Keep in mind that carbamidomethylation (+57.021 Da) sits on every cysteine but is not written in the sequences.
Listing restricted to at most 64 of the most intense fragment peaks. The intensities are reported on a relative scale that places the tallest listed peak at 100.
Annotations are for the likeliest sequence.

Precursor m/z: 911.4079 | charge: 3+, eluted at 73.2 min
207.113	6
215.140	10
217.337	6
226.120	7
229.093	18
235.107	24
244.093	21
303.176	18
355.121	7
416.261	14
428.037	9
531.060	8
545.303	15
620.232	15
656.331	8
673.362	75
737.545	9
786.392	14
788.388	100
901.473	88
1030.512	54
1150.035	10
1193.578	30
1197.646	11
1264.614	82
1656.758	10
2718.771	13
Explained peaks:
- internal NN, 229.093
- a2, 235.107
- internal NE, 244.093
- y2, 303.176
- y3, 416.261
- y4, 545.303
- b5, 620.232
- y5-NH3, 656.331
- y5, 673.362
- y6, 788.388
- y7, 901.473
- y8, 1030.512
- y9, 1193.578
- y10, 1264.614
Top candidate: DFNNEQNYSDQIAYEIDQEIQR
Estimated confidence: 90%
PTMs: none; Monoisotopic mass: 2731.1998 Da; Precursor error: +0.8 ppm; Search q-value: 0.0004; Residues whose order the peaks leave open: D1-E5, Q6-I12, Q21-R22

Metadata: Sample details: organism: Bacillus sp. The digestion used trypsin.